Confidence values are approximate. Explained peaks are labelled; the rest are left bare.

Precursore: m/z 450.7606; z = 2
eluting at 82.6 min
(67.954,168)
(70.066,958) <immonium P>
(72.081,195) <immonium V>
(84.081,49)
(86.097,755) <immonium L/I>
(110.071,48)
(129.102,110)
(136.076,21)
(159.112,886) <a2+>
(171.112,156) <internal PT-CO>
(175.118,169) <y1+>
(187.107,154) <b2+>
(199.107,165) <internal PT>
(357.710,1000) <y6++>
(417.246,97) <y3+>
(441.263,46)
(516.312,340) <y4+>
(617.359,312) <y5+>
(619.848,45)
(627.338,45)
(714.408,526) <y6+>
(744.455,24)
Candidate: SVPTVLER
Confidence: high
Modifications: none | Calculated monoisotopic mass: 899.5076 Da | Explained intensity: 91% | Bonds covered: 5 of 7 | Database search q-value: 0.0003 | Species: Pseudomonas putida | Residues the ladder does not order: S1-V2, L6-E7

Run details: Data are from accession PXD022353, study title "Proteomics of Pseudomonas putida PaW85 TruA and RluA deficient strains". Taxon: Pseudomonas putida KT2440. Sample details: strain: PaW85 (KT2440 isogenic); material: whole cells; genotype: wild type; medium: M9 glucose + casamino acids; time: mid-log phase. Proteolysis: trypsin. The instrument was LTQ Orbitrap XL.